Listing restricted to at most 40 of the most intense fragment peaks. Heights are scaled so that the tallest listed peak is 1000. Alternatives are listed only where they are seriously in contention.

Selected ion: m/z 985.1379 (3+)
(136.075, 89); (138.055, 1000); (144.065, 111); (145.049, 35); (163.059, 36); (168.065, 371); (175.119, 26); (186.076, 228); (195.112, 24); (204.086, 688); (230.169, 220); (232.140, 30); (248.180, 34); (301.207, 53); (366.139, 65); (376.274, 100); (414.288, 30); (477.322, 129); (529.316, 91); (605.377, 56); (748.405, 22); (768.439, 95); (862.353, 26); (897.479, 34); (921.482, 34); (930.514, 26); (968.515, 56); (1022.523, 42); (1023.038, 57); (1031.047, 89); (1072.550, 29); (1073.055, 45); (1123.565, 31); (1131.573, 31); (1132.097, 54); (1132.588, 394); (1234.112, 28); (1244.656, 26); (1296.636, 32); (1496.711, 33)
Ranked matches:
* (+229.16)-ALDN(+892.32)SSLYAEYQTK(+229.16), probable, 90%
Mods: a TMT 6/10/11-plex tag on the N-terminus, an N-glycan of composition HexNAc2Hex3 on N4 and a TMT 6/10/11-plex tag on K14
Chemical formula: C120[13C]8H203N21[15N]2O55
Monoisotopic mass: 2952.4004 Da
Explained intensity: 87%
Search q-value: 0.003
Observed mass: 2952.392 Da
Order not shown by the fragments: N4-S6
What each peak is: oxonium HexNAc fragment 138.055; oxonium HexNAc 204.086; Y1^2 1132.588; oxonium HexNAc-2H2O 168.065; oxonium HexNAc-H2O 186.076; tag ion 230.169; y2 477.322; oxonium HexNAc fragment 144.065; y1 376.274; y4 768.439; b3 529.316; imm. Y 136.075; Y0^2 1031.047; oxonium HexHexNAc 366.139; y6 968.515; y3 605.377; b1 301.207; y5 897.479; y7 1131.573; b2 414.288; Y2^2 1234.112; b7 930.514; y8 1244.656

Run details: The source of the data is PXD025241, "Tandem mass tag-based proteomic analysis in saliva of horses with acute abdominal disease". Sample source (organism): Equus caballus. Recorded for this sample: material: saliva; mixed conditions: acute abdominal disease and healthy horses with pooled internal standard. Protease for the digest: trypsin. Instrument: Q Exactive Plus.